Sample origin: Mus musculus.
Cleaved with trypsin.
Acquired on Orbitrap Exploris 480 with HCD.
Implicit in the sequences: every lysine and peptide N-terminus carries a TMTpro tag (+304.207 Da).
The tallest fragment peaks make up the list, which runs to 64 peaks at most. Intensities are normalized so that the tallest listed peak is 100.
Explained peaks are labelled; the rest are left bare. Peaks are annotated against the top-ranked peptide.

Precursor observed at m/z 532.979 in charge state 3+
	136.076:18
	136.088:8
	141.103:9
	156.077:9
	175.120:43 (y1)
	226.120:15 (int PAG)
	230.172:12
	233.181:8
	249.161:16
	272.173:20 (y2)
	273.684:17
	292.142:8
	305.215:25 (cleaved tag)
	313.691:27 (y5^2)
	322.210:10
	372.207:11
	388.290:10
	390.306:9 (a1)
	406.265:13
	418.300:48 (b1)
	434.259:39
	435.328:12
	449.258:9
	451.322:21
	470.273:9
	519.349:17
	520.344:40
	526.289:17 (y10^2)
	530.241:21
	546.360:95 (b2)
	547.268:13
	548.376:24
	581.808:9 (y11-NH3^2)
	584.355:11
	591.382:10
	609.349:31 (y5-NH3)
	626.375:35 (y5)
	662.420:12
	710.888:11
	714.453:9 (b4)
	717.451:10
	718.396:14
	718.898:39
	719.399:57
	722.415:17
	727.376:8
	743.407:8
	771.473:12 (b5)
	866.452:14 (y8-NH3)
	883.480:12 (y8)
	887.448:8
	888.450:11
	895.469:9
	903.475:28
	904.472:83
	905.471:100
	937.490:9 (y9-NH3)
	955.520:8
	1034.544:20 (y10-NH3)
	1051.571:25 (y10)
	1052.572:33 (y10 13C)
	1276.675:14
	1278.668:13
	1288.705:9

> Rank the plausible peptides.
LQPAGAEPTRPR, probability 99%

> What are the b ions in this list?
b1, b2, b4 and b5.

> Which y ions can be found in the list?
y1, y2, y5, y8 and y10.

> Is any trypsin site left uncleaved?
None were missed.